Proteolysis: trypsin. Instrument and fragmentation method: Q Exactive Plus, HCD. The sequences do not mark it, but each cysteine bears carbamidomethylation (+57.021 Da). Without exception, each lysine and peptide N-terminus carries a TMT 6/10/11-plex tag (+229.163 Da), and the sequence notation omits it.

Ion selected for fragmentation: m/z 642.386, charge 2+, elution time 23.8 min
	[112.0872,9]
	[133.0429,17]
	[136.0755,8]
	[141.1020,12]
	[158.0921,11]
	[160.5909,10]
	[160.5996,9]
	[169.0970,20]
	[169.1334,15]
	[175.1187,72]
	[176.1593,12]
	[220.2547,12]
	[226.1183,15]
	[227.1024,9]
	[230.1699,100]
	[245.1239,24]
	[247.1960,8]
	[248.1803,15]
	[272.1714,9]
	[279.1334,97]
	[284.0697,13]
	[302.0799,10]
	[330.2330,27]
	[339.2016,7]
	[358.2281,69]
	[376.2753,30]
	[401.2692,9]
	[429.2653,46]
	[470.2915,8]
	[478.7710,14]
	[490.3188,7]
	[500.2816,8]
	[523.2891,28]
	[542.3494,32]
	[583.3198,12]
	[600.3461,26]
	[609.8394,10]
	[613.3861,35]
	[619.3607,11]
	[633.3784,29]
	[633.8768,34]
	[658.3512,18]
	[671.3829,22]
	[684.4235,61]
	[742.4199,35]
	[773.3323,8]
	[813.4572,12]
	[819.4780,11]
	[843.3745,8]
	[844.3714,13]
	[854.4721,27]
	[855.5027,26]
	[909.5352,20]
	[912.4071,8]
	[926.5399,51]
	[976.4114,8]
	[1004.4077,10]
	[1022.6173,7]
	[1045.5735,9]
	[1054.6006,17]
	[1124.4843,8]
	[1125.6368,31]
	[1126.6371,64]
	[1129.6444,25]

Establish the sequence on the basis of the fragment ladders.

A precursor at m/z 642.386 with charge 2+ means a neutral mass of 1282.757 Da.

y series from the C-terminal end, starting value H2O + H+ (19.018):
y1 175.1187: +156.1009 = R
y? 600.3461: +425.2274 = unidentified residues
y? 671.3829: +71.0368 = A
y? 742.4199: +71.0370 = A
y? 855.5027: +113.0828 = L/I
y? 926.5399: +71.0372 = A
Subtract the last y ion from the whole peptide (MH+): 357.22 = Q with the terminal +229.16

b series, read from the N-terminus, beginning at a proton (1.007):
b1 358.2281: +357.2208 = Q with the terminal +229.16
b2 429.2653: +71.0372 = A
b3 542.3494: +113.0841 = L/I
b4 613.3861: +71.0367 = A
b5 684.4235: +71.0374 = A
b? 909.5352: +225.1117 = tentatively P + Q, order unknown
b? 1022.6173: +113.0821 = L/I
Remaining mass between the last b ion and MH+ - H2O: 243.14 = tentatively R + S, order unknown

Joining the ladders at b 1022.6173 and y 175.1187: 87.04 = S

Together the steps give QALAA<gap 225.1117>LSR, with each open stretch written as its mass. Each L may be isoleucine.

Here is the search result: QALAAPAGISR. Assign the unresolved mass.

PAG weighs 225.111, for the gap of 225.1117.
Total: 1282.756 Da calculated, 1282.757 Da from the precursor.

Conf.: almost certain
Matched peaks:
y1	175.1187
y6	600.3461
y7	671.3829
y8	742.4199
y9	855.5027
y10	926.5399
b1	358.2281
b2	429.2653
b3	542.3494
b4	613.3861
b5	684.4235
b8	909.5352
b9	1022.6173
y1-NH3	158.0921
y2-NH3	245.1239
y6-NH3	583.3198
a1	330.2330
a2	401.2692
precursor-H2O++	633.3784
precursor-NH3++	633.8768
internal-AP-CO	141.1020
internal-AP	169.0970
internal-PAG	226.1183
internal-PAGI	339.2016
imm. R-NH3	112.0872
tag ion	230.1699